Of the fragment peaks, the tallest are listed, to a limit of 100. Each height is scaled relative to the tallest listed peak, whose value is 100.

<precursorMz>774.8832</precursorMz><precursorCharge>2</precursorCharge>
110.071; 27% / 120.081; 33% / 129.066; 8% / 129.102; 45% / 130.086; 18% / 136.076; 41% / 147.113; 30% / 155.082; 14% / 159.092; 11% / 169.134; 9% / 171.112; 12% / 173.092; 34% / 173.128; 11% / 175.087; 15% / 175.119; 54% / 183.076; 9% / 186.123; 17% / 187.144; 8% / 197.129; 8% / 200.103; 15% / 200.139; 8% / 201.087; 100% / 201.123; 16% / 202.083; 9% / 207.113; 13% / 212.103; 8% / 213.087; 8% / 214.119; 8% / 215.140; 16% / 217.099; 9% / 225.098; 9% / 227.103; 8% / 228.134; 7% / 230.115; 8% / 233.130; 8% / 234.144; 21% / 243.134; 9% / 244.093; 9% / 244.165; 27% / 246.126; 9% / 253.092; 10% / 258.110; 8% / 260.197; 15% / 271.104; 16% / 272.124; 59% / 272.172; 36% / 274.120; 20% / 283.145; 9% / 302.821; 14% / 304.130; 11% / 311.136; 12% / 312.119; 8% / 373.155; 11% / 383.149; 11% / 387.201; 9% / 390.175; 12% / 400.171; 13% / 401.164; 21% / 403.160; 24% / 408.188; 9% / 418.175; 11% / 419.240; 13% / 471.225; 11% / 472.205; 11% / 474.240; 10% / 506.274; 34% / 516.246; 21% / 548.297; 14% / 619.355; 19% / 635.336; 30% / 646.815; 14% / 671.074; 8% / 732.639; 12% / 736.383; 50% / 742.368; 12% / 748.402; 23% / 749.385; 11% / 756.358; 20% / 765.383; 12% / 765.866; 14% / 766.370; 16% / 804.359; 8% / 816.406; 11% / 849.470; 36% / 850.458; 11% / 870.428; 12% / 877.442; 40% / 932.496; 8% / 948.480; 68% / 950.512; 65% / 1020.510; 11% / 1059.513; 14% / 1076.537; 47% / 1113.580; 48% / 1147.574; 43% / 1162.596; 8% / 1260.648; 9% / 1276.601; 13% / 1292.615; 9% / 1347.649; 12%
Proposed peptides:
  GGSSFYTLTSSNISK (high)
Modified residues: none; Error: +3.3 ppm; Observed mass: 1547.752 Da; Order not shown by the fragments: G1-S3, S11-I13
Ions assigned: 950.512 y9 | 736.383 y7 | 1113.580 y10 | 129.102 y1-H2O | 136.076 Y immonium | 849.470 y8 | 120.081 F immonium | 147.113 y1 | 635.336 y6 | 234.144 y2 | 130.086 y1-NH3 | 766.370 prec-NH3++ | 271.104 b4-H2O | 548.297 y5 | 765.866 prec-H2O++ | 418.175 b5-H2O | 1260.648 y11 | 202.083 b3 | 932.496 y9-H2O
Further peaks fit a co-eluting peptide: AEAEAQAEELSFPR [z=2] - 175.119 y1 | 201.087 b2 | 272.124 b3 | 272.172 y2 | 401.164 b4 | 419.240 y3 | 472.205 b5 | 506.274 y4 | 619.355 y5 | 748.402 y6 | 877.442 y7 | 948.480 y8 | 1076.537 y9 | 1147.574 y10 | 1347.649 y12

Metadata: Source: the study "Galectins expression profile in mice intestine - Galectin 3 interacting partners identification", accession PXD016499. Organism(s): Mus musculus. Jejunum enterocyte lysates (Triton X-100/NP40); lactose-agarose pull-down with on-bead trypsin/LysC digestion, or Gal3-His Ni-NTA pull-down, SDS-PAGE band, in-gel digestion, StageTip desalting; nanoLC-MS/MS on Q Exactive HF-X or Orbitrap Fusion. Conditions of this sample: strain: C57BL/6; material: jejunum enterocytes. The digestion used trypsin. Fragmentation by HCD.